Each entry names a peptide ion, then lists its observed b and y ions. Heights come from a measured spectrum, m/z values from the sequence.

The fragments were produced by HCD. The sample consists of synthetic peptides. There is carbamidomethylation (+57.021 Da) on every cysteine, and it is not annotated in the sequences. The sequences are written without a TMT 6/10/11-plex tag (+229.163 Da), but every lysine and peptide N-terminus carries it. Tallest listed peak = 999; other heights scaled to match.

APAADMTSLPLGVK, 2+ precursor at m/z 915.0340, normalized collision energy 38
301.207(999) "b1"
376.276(619) "y1"
398.260(60) "b2"
469.297(120) "b3"
475.344(120) "y2"
532.366(330) "y3"
540.334(80) "b4"
645.450(50) "y4"
655.361(280) "b5"
742.502(629) "y5"
786.402(50) "b6"
855.586(50) "y6"
887.449(60) "b7"
942.619(50) "y7"
974.481(120) "b8"
1043.666(30) "y8"
1087.566(80) "b9"
1174.707(30) "y9"
1528.861(20) "y13"

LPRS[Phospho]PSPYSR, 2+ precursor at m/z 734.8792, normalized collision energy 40
175.119(609) "y1"
262.151(110) "y2"
343.254(999) "b1"
440.307(50) "b2"
522.267(270) "y4"
596.408(120) "b3"
706.352(559) "y6"

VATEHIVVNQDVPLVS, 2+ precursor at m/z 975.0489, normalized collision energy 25
205.118(20) "y2"
415.255(410) "y4"
514.324(30) "y5"
539.827(30) "b8++"
596.848(30) "b9++"
630.366(10) "b4"
660.877(70) "b10++"
718.391(539) "b11++"
767.425(60) "b5"
767.925(999) "b12++"
816.451(100) "b13++"
872.993(240) "b14++"
880.509(60) "b6"
922.528(150) "b15++"
979.577(60) "b7"
1078.646(60) "b8"
1192.689(10) "b9"
1320.747(10) "b10"
1435.774(30) "b11"
1534.843(100) "b12"

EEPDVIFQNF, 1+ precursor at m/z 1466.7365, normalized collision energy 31
359.213(160) "b1"
488.255(420) "b2"
585.308(20) "b3"
700.335(999) "b4"
799.404(709) "b5"
912.488(629) "b6"
979.488(20) "y8"
1059.556(320) "b7"
1187.615(210) "b8"
1301.657(120) "b9"

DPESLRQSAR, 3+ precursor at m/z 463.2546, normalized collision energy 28
175.119(90) "y1"
333.188(20) "y3"
345.197(490) "b1"
365.720(20) "y6++"
409.236(300) "y7++"
461.247(50) "y4"
464.258(70) "b6++"
522.283(999) "y9++"
528.288(20) "b7++"
571.292(140) "b3"
571.804(40) "b8++"
607.322(120) "b9++"
658.325(40) "b4"

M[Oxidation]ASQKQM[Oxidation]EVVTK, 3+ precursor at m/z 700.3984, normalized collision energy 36
376.276(681) "y1"
377.206(295) "b1"
448.243(91) "b2"
477.323(999) "y2"
510.799(182) "b5++"
535.275(45) "b3"
574.829(272) "b6++"
576.392(931) "y3"
663.333(91) "b4"
675.460(681) "y4"
712.868(159) "b8++"
718.931(136) "y8++"
762.402(159) "b9++"
782.960(182) "y9++"
804.503(477) "y5"
811.936(68) "b10++"
826.476(204) "y10++"
861.995(409) "y11++"
951.538(91) "y6"
1079.597(45) "y7"
1723.912(23) "b11"

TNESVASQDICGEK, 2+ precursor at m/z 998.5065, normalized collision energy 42
331.218(509) "b1"
376.276(779) "y1"
445.261(450) "b2"
505.318(160) "y2"
562.340(360) "y3"
574.303(789) "b3"
661.335(999) "b4"
722.370(430) "y4"
760.404(470) "b5"
831.441(280) "b6"
835.455(260) "y5"
918.473(120) "b7"
950.481(90) "y6"
1046.532(40) "b8"
1161.558(220) "b9"
1165.572(60) "y8"
1236.609(60) "y9"

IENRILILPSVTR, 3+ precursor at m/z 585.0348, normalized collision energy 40
175.119(999) "y1"
276.167(80) "y2"
280.164(110) "y5++"
343.254(759) "b1"
371.724(460) "b4++"
428.266(90) "b5++"
462.267(150) "y4"
472.297(450) "b2"
484.808(300) "b6++"
541.350(529) "b7++"
559.320(979) "y5"
584.382(280) "y10++"
586.340(140) "b3"
597.892(649) "b8++"
641.404(380) "y11++"
646.419(130) "b9++"
672.404(529) "y6"
689.935(509) "b10++"
739.469(50) "b11++"
785.488(430) "y7"
789.993(210) "b12++"
898.572(480) "y8"
968.609(70) "b6"
1011.656(420) "y9"
1081.693(100) "b7"
1194.777(100) "b8"
1378.862(40) "b10"

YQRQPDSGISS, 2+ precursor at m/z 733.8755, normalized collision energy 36
106.050(20) "y1"
193.082(140) "y2"
393.234(80) "b1"
451.756(20) "b5++"
509.269(999) "b6++"
521.292(60) "b2"
552.785(70) "b7++"
581.296(380) "b8++"
637.838(300) "b9++"
662.299(60) "y7"
677.393(70) "b3"
681.354(230) "b10++"
805.452(30) "b4"
946.459(20) "y9"
1017.531(40) "b6"
1074.517(30) "y10"
1161.585(70) "b8"
1274.669(10) "b9"

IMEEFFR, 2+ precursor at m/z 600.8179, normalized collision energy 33
175.119(789) "y1"
322.187(70) "y2"
343.254(370) "b1"
469.256(490) "y3"
474.295(200) "b2"
598.298(390) "y4"
603.337(529) "b3"
727.341(90) "y5"
732.380(999) "b4"
858.381(470) "y6"
879.448(719) "b5"
1026.517(280) "b6"

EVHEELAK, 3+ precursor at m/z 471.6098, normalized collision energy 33
298.174(839) "b3++"
359.213(240) "b1"
362.695(809) "b4++"
376.276(549) "y1"
427.216(999) "b5++"
447.313(909) "y2"
458.281(669) "b2"
478.274(30) "y6++"
483.758(110) "b6++"
560.397(519) "y3"
595.340(460) "b3"
689.440(320) "y4"
724.383(50) "b4"
818.482(170) "y5"
853.425(50) "b5"

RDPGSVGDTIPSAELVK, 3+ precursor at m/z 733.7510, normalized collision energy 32
251.153(30) "b2++"
371.706(20) "b5++"
376.276(430) "y1"
386.271(20) "b1"
421.240(20) "b6++"
449.751(20) "b7++"
475.344(420) "y2"
486.800(370) "y7++"
501.298(200) "b2"
507.264(809) "b8++"
543.342(20) "y8++"
557.788(809) "b9++"
588.428(290) "y3"
614.330(589) "b10++"
662.857(50) "b11++"
706.373(90) "b12++"
717.471(210) "y4"
741.891(60) "b13++"
742.405(40) "b5"
788.508(190) "y5"
806.412(160) "b14++"
841.473(20) "b6"
849.977(30) "y15++"
862.954(70) "b15++"
875.540(210) "y6"
898.494(20) "b7"
912.489(20) "b16++"
972.593(999) "y7"
1013.521(150) "b8"
1085.677(20) "y8"
1114.569(180) "b9"
1186.724(50) "y9"
1227.653(220) "b10"

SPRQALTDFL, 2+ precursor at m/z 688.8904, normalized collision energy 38
132.102(20) "y1"
279.170(70) "y2"
317.202(70) "b1"
385.230(30) "b5++"
441.772(40) "b6++"
492.295(40) "b7++"
549.809(999) "b8++"
570.356(20) "b3"
623.343(80) "b9++"
882.536(20) "b6"
1060.579(40) "y9"
1098.610(60) "b8"

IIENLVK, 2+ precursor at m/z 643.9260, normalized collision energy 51
343.254(999) "b1"
376.276(430) "y1"
456.338(340) "b2"
475.344(160) "y2"
585.381(420) "b3"
588.428(50) "y3"
699.424(320) "b4"
702.471(40) "y4"
812.508(40) "b5"
831.514(20) "y5"